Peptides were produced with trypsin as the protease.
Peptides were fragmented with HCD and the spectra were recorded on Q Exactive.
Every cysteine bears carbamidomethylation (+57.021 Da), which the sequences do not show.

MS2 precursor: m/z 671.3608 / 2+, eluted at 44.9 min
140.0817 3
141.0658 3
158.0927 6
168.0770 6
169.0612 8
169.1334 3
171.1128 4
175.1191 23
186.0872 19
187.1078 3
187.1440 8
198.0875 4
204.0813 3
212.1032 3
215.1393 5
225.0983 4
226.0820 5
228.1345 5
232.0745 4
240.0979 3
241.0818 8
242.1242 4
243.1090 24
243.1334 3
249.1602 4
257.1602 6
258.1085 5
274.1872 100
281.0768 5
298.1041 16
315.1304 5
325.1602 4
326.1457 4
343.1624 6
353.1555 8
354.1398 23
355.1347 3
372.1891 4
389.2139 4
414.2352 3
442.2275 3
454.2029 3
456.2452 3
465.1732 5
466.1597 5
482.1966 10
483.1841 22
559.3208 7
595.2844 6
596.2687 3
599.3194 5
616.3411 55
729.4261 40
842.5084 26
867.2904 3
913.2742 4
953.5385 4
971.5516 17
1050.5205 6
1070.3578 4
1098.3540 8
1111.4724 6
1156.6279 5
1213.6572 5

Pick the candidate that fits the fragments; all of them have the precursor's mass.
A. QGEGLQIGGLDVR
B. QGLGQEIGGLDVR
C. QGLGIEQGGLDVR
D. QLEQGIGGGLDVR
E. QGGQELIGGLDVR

(E)
The counts of b and y ions that match are 10 for A, 9 for B, 8 for C, 6 for D and 12 for E.

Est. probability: 99%
Explained peaks: 274.1872 -> y2; 616.3411 -> y6; 729.4261 -> y7; 842.5084 -> y8; 243.1090 -> b3; 175.1191 -> y1; 354.1398 -> b4-NH3; 483.1841 -> b5-NH3; 186.0872 -> b2; 971.5516 -> y9; 482.1966 -> b5-H2O; 353.1555 -> b4-H2O; 169.0612 -> b2-NH3; 559.3208 -> y5; 168.0770 -> b2-H2O; 257.1602 -> y2-NH3; 1050.5205 -> b11-H2O; 343.1624 -> int(GGLD); 595.2844 -> b6-H2O; 158.0927 -> a2; 215.1393 -> int(EL-CO); 1213.6572 -> y12; 315.1304 -> int(GQE); 226.0820 -> b3-NH3; 228.1345 -> int(IGG); 258.1085 -> int(QE); 1156.6279 -> y11; 599.3194 -> y6-NH3; 953.5385 -> y9-H2O; 225.0983 -> b3-H2O; 372.1891 -> y3-NH3; 389.2139 -> y3; 171.1128 -> int(IG); 596.2687 -> b6-NH3; 243.1334 -> int(EL); 240.0979 -> int(QE-H2O)